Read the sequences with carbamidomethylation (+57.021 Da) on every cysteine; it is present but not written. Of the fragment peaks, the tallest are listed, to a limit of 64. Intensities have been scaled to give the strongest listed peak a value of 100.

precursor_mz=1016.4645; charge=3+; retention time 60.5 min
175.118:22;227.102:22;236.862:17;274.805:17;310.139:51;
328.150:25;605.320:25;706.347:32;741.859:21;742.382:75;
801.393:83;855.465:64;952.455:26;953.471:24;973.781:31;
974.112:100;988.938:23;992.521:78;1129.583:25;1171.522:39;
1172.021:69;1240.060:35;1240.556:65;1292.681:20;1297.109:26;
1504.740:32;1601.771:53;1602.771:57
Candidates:
1. GAPETLHSMFSQCPPDYHHIHTEISR, probability 90%
Mods: only the fixed ones | Error: -3.2 ppm | Backbone bonds with an ion: 12 of 25 | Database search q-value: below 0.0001 | Source protein: Endoplasmic reticulum transmembrane helix translocase (ATP13A1, Q9HD20) | Protein positions: 655-680 | Stretches of unproven order: G1-A2, P3-L6, S8-F10, S11-C13, P15-Y17, T22-S25
Matched peaks: 175.118 [y1+], 227.102 [PE internal], 310.139 [PPD internal], 328.150 [PET internal], 605.320 [y5+], 706.347 [b7+], 742.382 [y6+], 801.393 [y13++], 855.465 [y7+], 973.781 [y24+++], 974.112 [y24+++ 13C], 988.938 [y16++], 992.521 [y8+], 1129.583 [y9+], 1171.522 [y19++], 1172.021 [y19++ 13C], 1240.060 [y20++], 1240.556 [y20++ 13C], 1504.740 [y12+], 1601.771 [y13+], 1602.771 [y13+ 13C]

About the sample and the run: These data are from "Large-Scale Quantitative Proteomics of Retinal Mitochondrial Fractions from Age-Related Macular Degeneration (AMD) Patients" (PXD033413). Organism: Homo sapiens. Protein digestion was performed with trypsin. Data were collected on Orbitrap Fusion Lumos.